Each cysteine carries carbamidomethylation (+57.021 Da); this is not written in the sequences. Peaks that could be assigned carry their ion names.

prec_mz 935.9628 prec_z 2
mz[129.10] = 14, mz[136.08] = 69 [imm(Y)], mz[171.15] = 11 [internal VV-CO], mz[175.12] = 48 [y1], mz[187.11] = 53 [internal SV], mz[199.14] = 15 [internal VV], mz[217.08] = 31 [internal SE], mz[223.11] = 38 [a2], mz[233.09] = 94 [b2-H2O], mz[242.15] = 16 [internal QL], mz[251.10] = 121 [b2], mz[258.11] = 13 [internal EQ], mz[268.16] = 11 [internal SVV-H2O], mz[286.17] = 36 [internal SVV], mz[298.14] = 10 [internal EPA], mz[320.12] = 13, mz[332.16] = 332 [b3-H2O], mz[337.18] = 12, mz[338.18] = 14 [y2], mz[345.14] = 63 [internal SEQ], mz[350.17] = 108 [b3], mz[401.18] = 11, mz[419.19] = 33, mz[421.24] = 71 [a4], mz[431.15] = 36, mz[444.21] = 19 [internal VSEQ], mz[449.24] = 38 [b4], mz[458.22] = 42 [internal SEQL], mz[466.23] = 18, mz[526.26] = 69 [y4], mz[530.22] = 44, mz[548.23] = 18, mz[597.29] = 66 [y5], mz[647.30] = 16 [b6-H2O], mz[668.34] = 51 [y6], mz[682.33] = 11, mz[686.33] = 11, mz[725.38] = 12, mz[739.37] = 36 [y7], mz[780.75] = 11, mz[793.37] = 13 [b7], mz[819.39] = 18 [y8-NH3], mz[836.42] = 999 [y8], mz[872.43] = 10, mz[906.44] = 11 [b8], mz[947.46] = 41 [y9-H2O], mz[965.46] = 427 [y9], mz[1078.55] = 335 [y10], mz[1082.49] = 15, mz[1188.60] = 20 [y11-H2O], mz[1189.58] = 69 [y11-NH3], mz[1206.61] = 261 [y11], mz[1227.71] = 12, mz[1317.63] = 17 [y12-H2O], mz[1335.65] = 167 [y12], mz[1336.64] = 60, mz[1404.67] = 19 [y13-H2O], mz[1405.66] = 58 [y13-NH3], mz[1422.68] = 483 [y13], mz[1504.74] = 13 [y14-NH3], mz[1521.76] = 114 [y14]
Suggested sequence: YSVVSEQLEPAAASTYR
Confidence: 0.99
Modifications: none | Monoisotopic mass: 1869.9109 Da | Residues whose order the peaks leave open: Y1-S2, S14-T15

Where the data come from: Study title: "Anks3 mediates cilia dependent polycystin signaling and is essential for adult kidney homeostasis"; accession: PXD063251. The sample was obtained from Mus musculus. Sample conditions: strain: Pkd1 flox/flox; Pax8rtTA; TetOCre; material: primary kidney cell culture; extract: anti-Anks3 immunoprecipitate, 75 kDa gel band. Proteolysis was carried out with trypsin. Instrument for these spectra: Q Exactive Plus.